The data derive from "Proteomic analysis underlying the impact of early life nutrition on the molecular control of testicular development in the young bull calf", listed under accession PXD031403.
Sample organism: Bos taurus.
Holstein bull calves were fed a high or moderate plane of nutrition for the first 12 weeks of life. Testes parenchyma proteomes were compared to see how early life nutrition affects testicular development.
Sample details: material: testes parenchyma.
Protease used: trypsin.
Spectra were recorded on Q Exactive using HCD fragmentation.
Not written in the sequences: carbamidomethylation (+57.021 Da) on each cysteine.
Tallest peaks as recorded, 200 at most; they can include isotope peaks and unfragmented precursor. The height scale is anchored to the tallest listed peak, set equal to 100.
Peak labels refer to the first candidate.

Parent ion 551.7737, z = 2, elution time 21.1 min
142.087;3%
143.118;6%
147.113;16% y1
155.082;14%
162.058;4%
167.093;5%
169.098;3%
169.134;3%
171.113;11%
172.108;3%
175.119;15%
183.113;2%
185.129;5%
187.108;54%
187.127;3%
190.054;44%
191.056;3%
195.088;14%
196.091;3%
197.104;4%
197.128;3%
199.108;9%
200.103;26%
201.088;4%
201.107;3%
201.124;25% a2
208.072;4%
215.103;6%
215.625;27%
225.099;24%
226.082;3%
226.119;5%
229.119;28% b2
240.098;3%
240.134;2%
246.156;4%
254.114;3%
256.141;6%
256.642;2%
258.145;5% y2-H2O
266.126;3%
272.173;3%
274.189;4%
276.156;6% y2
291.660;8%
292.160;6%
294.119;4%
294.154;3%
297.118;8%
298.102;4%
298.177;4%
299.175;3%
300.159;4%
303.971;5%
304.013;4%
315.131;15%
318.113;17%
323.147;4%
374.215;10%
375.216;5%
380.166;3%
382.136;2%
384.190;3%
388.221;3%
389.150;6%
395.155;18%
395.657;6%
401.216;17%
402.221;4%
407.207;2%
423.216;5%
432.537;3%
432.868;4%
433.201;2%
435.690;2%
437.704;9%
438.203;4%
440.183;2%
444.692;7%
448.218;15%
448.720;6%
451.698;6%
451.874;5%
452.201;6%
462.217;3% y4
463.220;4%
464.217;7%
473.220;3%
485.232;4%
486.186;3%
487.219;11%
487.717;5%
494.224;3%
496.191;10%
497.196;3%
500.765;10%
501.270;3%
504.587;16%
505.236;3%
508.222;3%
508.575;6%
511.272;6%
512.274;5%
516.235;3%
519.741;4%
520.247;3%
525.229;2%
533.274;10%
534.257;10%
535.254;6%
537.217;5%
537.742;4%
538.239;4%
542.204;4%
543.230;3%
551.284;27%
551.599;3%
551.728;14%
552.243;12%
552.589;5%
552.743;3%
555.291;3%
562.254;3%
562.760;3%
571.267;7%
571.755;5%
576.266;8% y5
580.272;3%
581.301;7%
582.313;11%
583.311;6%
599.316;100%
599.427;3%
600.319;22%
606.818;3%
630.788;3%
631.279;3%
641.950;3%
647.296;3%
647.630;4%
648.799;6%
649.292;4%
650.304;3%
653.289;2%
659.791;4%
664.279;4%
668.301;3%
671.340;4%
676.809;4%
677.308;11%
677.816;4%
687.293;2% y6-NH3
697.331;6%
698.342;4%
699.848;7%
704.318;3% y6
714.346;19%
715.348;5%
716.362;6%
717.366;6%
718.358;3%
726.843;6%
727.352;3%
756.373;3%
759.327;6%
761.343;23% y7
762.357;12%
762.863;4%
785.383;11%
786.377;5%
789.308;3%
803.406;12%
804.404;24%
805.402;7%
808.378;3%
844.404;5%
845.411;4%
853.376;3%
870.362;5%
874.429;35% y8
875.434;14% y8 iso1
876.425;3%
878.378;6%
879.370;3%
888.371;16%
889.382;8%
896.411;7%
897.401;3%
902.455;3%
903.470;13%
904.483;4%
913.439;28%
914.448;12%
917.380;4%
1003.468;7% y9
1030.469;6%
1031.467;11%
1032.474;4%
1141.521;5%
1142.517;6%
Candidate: VELGQNGEEK, probability 90%
Modified residues: none
Chemical formula: C45H75N13O19
Intensity explained: 11%
Backbone bonds with an ion: 8 of 9
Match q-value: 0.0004
Organism: Bos taurus
Observed mass: 1101.533 Da
Order not shown by the fragments: G7-E8